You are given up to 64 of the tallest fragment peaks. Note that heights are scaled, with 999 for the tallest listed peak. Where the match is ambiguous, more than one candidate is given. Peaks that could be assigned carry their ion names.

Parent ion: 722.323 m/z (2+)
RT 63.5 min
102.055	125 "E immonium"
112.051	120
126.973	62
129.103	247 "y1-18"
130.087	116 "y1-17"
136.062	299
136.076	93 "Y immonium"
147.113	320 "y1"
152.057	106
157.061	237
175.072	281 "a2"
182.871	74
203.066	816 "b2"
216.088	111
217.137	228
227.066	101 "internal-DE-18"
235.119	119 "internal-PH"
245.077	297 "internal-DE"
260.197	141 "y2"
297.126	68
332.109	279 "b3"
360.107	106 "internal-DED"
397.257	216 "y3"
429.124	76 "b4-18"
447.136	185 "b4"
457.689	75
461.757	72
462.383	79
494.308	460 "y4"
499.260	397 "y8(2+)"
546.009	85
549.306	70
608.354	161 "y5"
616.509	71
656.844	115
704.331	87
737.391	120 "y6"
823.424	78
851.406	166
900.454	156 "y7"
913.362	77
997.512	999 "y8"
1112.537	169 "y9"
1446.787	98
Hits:
1) SDEDPYENPHIK, secure
Formula: C62H90N16O24
Theoretical neutral mass: 1442.6314 Da
Bonds covered: 10 of 11
Source protein: Coproheme decarboxylase (chdC, Q99W24)
Residues: 118-129
Measured neutral mass: 1442.631 Da
Stretches of unproven order: S1-D2

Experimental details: The biological material was derived from Staphylococcus aureus. The sample: material: cytoplasmic proteins; method: label-free nanoLC-MS/MS. The proteins were cleaved with trypsin.